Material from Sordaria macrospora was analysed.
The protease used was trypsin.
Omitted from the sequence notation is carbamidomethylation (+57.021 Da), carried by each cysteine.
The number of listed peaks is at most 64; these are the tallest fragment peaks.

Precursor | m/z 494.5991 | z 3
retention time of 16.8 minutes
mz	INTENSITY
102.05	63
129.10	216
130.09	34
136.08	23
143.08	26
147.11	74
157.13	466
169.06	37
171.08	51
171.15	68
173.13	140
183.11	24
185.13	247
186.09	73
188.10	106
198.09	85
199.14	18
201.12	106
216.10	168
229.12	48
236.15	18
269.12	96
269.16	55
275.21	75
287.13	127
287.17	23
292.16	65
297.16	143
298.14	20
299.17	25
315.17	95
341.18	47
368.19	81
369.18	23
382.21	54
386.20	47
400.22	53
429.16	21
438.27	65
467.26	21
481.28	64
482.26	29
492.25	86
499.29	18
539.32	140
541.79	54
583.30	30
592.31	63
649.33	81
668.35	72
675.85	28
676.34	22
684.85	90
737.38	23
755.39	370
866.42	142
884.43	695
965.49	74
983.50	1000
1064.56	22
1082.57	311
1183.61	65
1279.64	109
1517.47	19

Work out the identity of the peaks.
imm. E at 102.05; y1-H2O+ at 129.10; y1-NH3+ at 130.09; imm. Y at 136.08; y1+ at 147.11; a2+ at 157.13; VV-CO internal at 171.15; TV-CO internal at 173.13; TV-H2O internal at 183.11; b2+ at 185.13; AN internal at 186.09; NT-CO internal at 188.10; NT-H2O internal at 198.09; VV internal at 199.14; TV internal at 201.12; NT internal at 216.10; VE internal at 229.12; ANT-H2O internal at 269.12; y2+ at 275.21; ANT internal at 287.13; YK internal at 292.16; NTV-H2O internal at 297.16; b3+ at 299.17; NTV internal at 315.17; b4-H2O+ at 382.21; ANTV internal at 386.20; b4+ at 400.22; y3+ at 438.27; b5-H2O+ at 481.28; b5-NH3+ at 482.26; y8++ at 492.25; b5+ at 499.29; y4+ at 539.32; y9++ at 541.79; y10-H2O++ at 583.30; y10++ at 592.31; y11++ at 649.33; y5+ at 668.35; y12-H2O++ at 675.85; y12-NH3++ at 676.34; y12++ at 684.85; y6-H2O+ at 737.38; y6+ at 755.39; y7-H2O+ at 866.42; y7+ at 884.43; y8-H2O+ at 965.49; y8+ at 983.50; y9-H2O+ at 1064.56; y9+ at 1082.57; y10+ at 1183.61; y11-H2O+ at 1279.64

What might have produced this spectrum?
LANTVVESETYKK, probability 99%